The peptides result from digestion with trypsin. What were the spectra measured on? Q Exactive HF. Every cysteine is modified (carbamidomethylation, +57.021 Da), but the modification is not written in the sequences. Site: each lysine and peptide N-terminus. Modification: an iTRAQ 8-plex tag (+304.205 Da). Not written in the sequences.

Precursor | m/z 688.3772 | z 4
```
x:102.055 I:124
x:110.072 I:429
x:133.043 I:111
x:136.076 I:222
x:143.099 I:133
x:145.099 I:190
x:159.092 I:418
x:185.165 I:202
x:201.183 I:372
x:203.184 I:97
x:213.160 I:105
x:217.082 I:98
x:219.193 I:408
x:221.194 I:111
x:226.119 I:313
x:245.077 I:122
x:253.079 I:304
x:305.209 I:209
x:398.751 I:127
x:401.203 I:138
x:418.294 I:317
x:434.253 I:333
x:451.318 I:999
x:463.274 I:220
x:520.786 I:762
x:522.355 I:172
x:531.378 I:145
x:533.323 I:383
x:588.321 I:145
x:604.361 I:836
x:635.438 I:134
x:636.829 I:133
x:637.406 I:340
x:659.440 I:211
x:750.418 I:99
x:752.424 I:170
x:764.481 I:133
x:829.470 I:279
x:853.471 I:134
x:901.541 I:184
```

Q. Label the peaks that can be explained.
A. {"y1 +K": 451.32, "y2 +A": 522.36, "y3 +L": 635.44, "y4 +E": 764.48, "y5 +H": 901.54, "y10(2+)": 750.42, "b1 +E": 434.25, "b2 +V": 533.32, "b3 +A": 604.36, "b5 +PQ": 829.47, "imm E": 102.06, "imm H": 110.07}

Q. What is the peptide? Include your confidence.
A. EVAPQFFQDEQIIHELAK, probability 0.99